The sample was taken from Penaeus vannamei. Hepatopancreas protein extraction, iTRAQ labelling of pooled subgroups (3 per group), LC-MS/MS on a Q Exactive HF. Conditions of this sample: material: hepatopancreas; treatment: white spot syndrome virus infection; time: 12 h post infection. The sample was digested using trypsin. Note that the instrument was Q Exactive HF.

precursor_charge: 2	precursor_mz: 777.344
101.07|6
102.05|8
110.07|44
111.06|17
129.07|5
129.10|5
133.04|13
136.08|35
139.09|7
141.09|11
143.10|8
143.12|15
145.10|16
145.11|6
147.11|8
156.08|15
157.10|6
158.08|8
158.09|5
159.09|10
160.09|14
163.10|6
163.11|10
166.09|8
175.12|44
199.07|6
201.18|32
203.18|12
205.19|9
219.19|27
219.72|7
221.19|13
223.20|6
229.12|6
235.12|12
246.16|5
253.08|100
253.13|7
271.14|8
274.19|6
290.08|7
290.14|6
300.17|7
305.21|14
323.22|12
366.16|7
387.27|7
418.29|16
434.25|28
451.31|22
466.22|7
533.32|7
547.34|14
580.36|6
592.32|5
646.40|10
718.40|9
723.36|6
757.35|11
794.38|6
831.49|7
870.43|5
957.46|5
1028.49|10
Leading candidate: (itraq8)-EYC(cam)ISAC(cam)EAF (confidence 80%)
Peak identities:
166.09	y1
366.16	y3
434.25	b1
757.35	b3
870.43	b4
957.46	b5
1028.49	b6
102.05	immonium E
133.04	immonium C(cam)
136.08	immonium Y
305.21	whole tag